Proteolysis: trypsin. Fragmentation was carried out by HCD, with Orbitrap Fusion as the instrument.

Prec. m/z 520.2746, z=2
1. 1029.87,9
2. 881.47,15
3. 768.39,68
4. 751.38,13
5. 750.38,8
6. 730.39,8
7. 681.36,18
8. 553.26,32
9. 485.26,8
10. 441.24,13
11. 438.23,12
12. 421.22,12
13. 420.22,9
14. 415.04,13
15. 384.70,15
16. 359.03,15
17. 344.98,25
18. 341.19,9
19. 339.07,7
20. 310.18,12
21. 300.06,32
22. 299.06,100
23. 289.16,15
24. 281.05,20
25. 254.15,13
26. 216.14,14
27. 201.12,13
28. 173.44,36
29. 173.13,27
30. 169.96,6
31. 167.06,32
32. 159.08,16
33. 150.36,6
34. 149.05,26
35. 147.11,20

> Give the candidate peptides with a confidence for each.
ASLSKDQYK
Assignment confidence: high, 99%

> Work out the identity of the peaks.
{"y1+": 147.11, "b2+": 159.08, "b3-H2O+": 254.15, "y2+": 310.18, "y5++": 341.19, "y6++": 384.70, "y3-H2O+": 420.22, "y3-NH3+": 421.22, "y3+": 438.23, "y7++": 441.24, "y4+": 553.26, "y5+": 681.36, "y6-H2O+": 750.38, "y6-NH3+": 751.38, "y6+": 768.39, "y7+": 881.47}

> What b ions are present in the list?
b2.

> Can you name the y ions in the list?
y1, y2, y3, y4, y5, y6 and y7.

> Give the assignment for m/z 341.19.
m/z 341.19, ion y5++, the last 5 residues (KDQYK), charge 2+.